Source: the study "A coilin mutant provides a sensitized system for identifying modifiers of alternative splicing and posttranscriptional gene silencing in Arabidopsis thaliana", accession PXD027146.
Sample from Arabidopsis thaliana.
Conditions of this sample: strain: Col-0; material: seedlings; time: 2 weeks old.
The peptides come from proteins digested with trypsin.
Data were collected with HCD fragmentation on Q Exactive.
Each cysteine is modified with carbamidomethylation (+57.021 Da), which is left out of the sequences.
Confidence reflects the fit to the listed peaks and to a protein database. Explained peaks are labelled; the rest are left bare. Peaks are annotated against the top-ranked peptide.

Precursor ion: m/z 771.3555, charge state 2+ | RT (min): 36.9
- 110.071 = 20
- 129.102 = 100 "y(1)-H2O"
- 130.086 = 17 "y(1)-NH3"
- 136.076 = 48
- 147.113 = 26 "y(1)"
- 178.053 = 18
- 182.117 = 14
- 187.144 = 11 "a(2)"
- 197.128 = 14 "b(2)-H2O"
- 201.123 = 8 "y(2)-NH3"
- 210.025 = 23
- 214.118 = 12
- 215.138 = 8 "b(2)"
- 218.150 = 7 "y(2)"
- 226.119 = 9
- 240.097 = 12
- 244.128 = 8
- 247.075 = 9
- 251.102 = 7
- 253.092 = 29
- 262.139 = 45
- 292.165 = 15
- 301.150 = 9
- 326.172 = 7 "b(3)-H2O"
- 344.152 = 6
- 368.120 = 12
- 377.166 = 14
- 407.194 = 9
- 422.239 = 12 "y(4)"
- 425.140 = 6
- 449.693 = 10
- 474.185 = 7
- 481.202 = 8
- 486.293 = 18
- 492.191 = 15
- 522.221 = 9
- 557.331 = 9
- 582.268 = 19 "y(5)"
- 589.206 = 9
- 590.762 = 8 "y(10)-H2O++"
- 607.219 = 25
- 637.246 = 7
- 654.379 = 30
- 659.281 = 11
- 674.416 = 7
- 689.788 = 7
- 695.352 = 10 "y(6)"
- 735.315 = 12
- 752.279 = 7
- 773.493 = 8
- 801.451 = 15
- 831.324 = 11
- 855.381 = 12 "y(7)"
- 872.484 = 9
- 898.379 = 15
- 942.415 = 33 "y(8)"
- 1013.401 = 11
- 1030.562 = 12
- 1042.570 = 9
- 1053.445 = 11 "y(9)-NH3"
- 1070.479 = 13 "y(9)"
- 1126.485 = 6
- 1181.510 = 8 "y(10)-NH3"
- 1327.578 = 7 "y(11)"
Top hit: LTEQQSCLCGFAK (secure, 99%)
PTMs: only the fixed ones
Calculated mass: 1540.7014 Da
Precursor mass error: -3.2 ppm
Explained intensity: 35%
Observed mass: 1540.696 Da